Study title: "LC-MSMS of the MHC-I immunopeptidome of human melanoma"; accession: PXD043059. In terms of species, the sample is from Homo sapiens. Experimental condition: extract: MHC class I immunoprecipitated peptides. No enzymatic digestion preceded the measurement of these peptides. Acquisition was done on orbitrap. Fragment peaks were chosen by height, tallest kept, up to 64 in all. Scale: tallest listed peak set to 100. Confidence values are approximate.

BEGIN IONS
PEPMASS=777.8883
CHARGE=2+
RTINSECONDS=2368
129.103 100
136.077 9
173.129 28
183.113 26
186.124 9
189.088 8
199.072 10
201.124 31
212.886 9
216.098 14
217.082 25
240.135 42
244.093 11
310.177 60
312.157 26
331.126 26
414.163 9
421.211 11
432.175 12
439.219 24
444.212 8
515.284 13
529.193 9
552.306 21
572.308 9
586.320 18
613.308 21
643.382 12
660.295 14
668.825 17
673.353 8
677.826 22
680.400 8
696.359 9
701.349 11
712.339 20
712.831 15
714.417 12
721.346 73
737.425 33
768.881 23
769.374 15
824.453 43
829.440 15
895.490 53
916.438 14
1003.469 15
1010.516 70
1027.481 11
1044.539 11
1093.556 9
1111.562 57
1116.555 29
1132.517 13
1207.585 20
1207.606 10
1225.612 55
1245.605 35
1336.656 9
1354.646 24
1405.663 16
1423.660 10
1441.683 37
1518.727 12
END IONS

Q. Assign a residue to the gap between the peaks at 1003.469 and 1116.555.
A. The residue matching the gap of 113.086 is leucine or isoleucine (L/I), residue mass 113.084.

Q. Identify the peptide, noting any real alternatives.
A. ISENTDASGKIEKY
Chance of being right: 0.99

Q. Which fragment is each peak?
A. Imm-Y (136.08); a(2) (173.13); b(2)-H2O (183.11); int GK (186.12); int SE-CO (189.09); int SE-H2O (199.07); b(2) (201.12); int NT (216.10); int SE (217.08); int EN (244.09); y(2) (310.18); b(3)-H2O (312.16); int SEN (331.13); y(3)-H2O (421.21); int SENT (432.18); y(3) (439.22); b(4) (444.21); y(4) (552.31); y(11)(2+) (613.31); y(12)-H2O(2+) (668.83); y(12)(2+) (677.83); y(5) (680.40); y(13)-H2O(2+) (712.34); y(13)-NH3(2+) (712.83); y(13)(2+) (721.35); y(6) (737.43); precursor-H2O(2+) (768.88); precursor-NH3(2+) (769.37); y(7) (824.45); y(8) (895.49); b(10) (1003.47); y(9) (1010.52); y(10)-H2O (1093.56); y(10) (1111.56); b(11) (1116.56); y(11)-H2O (1207.59); y(11) (1225.61); b(12) (1245.61); y(12) (1354.65); y(13)-H2O (1423.66); y(13) (1441.68)